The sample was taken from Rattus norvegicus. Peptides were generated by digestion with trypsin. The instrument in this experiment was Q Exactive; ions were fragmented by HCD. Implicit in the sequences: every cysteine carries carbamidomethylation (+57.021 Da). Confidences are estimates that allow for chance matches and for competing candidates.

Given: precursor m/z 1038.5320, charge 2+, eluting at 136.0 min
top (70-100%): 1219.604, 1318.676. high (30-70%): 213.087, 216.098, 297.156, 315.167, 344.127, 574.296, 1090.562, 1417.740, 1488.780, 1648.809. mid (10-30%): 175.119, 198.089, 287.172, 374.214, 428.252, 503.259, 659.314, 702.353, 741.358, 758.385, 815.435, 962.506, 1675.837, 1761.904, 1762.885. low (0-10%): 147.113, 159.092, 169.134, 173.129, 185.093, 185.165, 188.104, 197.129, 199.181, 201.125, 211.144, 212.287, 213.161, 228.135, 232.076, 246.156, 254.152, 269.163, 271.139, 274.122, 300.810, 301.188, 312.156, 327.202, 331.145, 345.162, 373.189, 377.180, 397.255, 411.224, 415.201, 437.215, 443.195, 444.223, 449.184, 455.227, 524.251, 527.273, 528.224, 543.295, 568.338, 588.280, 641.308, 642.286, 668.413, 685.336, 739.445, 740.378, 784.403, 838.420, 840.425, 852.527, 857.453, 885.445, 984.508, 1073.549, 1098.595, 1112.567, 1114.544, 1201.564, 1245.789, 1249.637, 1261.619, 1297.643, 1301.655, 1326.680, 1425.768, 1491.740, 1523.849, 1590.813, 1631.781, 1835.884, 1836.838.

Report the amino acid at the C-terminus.
The residue is arginine (R).

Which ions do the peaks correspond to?
173.129 int. TV-CO | 175.119 y1 | 185.165 int. VL-CO | 188.104 a2 | 198.089 b2-H2O | 201.125 int. TV | 213.161 int. VL | 216.098 b2 | 232.076 int. CA | 246.156 y2 | 274.122 int. LC | 287.172 a3 | 297.156 b3-H2O | 315.167 b3 | 331.145 int. CAV | 373.189 int. VLC | 374.214 y3 | 411.224 b4-NH3 | 428.252 b4 | 444.223 int. VLCA | 503.259 y4 | 574.296 y5 | 588.280 b5 | 641.308 b6-H2O | 642.286 b6-NH3 | 659.314 b6 | 702.353 y6 | 740.378 b7-H2O | 741.358 b7-NH3 | 758.385 b7 | 815.435 y7 | 840.425 b8-NH3 | 857.453 b8 | 962.506 y8 | 1090.562 y9 | 1114.544 b10 | 1219.604 y10 | 1261.619 b11 | 1301.655 y11-NH3 | 1318.676 y11 | 1417.740 y12 | 1488.780 y13 | 1631.781 y14-NH3 | 1648.809 y14 | 1761.904 y15

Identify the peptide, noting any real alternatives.
NTVLCAVVEQFLQAEQAR
Reliability: 99%

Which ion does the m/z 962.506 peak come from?
The peak at m/z 962.506 is the ion y8, which here means the last 8 residues (FLQAEQAR), charge 1+.

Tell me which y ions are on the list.
y1, y2, y3, y4, y5, y6, y7, y8, y9, y10, y11, y12, y13, y14 and y15.

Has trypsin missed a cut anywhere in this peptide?
There are none.

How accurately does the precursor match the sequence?
With a calculated m/z of 1038.5308, the error comes to +1.2 ppm.